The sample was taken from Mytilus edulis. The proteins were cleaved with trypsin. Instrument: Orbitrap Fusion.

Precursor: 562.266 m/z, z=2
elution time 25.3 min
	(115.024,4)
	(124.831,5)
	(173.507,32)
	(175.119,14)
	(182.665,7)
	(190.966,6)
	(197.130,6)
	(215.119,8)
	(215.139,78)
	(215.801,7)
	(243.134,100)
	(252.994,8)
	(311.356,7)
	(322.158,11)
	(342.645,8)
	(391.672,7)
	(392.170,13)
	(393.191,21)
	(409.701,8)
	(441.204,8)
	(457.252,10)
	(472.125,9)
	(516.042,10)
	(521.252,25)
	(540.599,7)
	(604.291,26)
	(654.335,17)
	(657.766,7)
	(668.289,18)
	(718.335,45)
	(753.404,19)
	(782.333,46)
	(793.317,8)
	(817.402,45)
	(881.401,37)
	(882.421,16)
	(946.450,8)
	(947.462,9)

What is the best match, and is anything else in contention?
{"LEVNM[+15.9949]QAM[+15.9949]R": "99%"}

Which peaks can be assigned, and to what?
{"y1": 175.12, "y2": 322.16, "y3": 393.19, "y4": 521.25, "y5": 668.29, "y6": 782.33, "y6^2": 391.67, "y7": 881.40, "y7^2": 441.20, "b2": 243.13, "y4-CH4SO": 457.25, "y5-CH4SO": 604.29, "y6-CH4SO": 718.34, "y7-CH4SO": 817.40, "y8-CH4SO": 946.45, "a2": 215.14}

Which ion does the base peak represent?
m/z 243.134 is assigned as b2, that is, the first 2 residues (LE), charge 1+.

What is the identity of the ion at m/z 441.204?
The ion y7^2 accounts for m/z 441.204: the last 7 residues (VNMQAMR), charge 2+.